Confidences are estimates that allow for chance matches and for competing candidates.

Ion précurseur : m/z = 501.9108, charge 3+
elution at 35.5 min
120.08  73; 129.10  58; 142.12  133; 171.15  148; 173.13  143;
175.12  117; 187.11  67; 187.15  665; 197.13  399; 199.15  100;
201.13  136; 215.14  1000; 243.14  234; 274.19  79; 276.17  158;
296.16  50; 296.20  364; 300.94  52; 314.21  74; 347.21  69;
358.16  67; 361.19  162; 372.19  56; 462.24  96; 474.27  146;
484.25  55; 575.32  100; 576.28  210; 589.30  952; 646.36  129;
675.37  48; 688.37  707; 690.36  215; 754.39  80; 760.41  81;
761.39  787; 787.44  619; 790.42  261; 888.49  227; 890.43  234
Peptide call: NTNYHQDGQWLK
Posterior probability: 60%
Precursor neutral mass: 1502.711 Da
Interpreted peaks: y1-H2O = 129.10

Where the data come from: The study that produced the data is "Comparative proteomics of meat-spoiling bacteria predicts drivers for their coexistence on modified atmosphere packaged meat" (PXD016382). The sample: material: bacterial cells; medium: meat simulation medium; time: exponential growth phase. The proteins had been digested by trypsin. Fragmentation was carried out by HCD, with Q Exactive HF-X as the instrument.